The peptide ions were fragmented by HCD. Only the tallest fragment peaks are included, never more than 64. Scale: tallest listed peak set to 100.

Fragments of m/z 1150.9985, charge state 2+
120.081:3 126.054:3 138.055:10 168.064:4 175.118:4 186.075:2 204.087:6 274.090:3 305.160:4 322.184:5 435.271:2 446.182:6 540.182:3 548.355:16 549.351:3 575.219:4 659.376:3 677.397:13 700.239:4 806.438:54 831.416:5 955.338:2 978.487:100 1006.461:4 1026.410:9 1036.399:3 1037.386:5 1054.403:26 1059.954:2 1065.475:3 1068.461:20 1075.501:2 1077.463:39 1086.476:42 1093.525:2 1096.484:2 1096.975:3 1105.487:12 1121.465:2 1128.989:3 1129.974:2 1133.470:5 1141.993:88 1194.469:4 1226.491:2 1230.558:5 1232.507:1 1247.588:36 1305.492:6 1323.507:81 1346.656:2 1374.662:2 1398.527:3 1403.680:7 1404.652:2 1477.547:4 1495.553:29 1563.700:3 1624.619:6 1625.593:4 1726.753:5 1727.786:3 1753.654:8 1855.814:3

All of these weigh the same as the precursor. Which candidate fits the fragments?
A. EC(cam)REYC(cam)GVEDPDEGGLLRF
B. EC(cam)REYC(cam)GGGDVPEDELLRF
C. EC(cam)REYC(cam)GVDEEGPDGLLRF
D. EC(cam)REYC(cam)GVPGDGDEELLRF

D

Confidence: 0.99
Peaks accounted for:
- y8, 978.49
- prec-H2O++, 1141.99
- b11, 1323.51
- y6, 806.44
- y18++, 1086.48
- y18-H2O++, 1077.46
- y11, 1247.59
- b13, 1495.55
- b8, 1054.40
- b18++, 1068.46
- y4, 548.36
- y5, 677.40
- a8, 1026.41
- b15, 1753.65
- y13, 1403.68
- b3, 446.18
- b11-H2O, 1305.49
- y11-NH3, 1230.56
- y2, 322.18
- b8-NH3, 1037.39
- b13-H2O, 1477.55
- b4, 575.22
- y17++, 1006.46
- y2-NH3, 305.16
- b8-H2O, 1036.40
- y14, 1563.70
- y16, 1855.81
- imm. F, 120.08
- y9, 1093.53
- y12, 1346.66
- b7, 955.34
- y3, 435.27
- b18-NH3++, 1059.95
- y9-H2O, 1075.50